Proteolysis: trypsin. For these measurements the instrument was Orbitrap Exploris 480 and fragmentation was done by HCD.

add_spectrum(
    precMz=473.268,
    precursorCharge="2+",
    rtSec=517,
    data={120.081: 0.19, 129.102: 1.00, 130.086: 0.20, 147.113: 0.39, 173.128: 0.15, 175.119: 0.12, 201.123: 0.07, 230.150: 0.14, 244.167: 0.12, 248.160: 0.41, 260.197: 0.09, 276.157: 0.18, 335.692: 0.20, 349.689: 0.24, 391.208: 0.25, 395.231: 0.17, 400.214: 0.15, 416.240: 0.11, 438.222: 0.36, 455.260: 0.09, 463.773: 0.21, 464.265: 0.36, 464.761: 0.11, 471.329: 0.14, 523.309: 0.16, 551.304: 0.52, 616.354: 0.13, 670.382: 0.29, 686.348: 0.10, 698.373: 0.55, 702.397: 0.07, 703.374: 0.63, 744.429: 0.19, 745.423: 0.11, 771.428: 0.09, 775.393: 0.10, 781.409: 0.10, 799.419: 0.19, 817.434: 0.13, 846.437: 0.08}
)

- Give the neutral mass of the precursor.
  Applying (m/z − 1.00728) × 2 yields 944.521 Da.

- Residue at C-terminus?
  K, lysine.

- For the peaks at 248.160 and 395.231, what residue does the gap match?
  The step is 147.071; phenylalanine (F) has residue mass 147.068 and matches it.

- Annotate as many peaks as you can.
    147.113 y1 +K
  248.160 y2 +T
  395.231 y3 +F
  702.397 y6 +GHL
  438.222 b4
  551.304 b5 +L
  276.157 b5(2+)
  698.373 b6 +F
  349.689 b6(2+)
  799.419 b7 +T
  400.214 b7(2+)
  129.102 y1-H2O
  130.086 y1-NH3
  230.150 y2-H2O
  781.409 b7-H2O
  391.208 b7-H2O(2+)
  523.309 a5
  670.382 a6
  771.428 a7
  464.265 precursor-H2O(2+)
  464.761 precursor-NH3(2+)
  120.081 imm(F)

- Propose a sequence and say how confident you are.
  * SRGHLFTK 99%

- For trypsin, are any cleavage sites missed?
  The number of missed sites is 1: after R2.

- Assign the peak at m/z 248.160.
  The identity of the m/z 248.160 peak is y2: the last 2 residues (TK), charge 1+.